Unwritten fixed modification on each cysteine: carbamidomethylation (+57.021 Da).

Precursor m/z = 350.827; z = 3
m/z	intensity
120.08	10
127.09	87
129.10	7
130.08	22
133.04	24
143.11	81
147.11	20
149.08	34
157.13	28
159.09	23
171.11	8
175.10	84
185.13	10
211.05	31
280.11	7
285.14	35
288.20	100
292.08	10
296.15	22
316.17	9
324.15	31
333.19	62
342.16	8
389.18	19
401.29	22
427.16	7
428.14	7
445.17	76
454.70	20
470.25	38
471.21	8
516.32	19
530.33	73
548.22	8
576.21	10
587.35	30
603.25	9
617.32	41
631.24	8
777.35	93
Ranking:
1. AAMCFHWK (99%)
PTMs: only the fixed ones
Formula: C48H67N13O10S2
Calculated monoisotopic mass: 1049.4575 Da
Share of listed intensity explained: 37%
Protein match: Pyridoxine/pyridoxamine 5'-phosphate oxidase (pdxH, Q57EU9)
Fragment assignments:
mz,ion
777.35,y5
445.17,int. CFH
333.19,y2
617.32,y4
470.25,y3
133.04,imm. C(cam)
159.09,imm. W
454.70,y6(2+)
147.11,y1
389.18,y5(2+)
120.08,imm. F
576.21,int. MCFH
316.17,y2-NH3
471.21,int. FHW
129.10,y1-H2O

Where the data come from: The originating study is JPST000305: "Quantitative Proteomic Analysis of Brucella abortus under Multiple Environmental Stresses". The sample derives from Brucella abortus. The sample: strain: 104-M; material: cells. Protease used: trypsin. Instrument used: Q Exactive.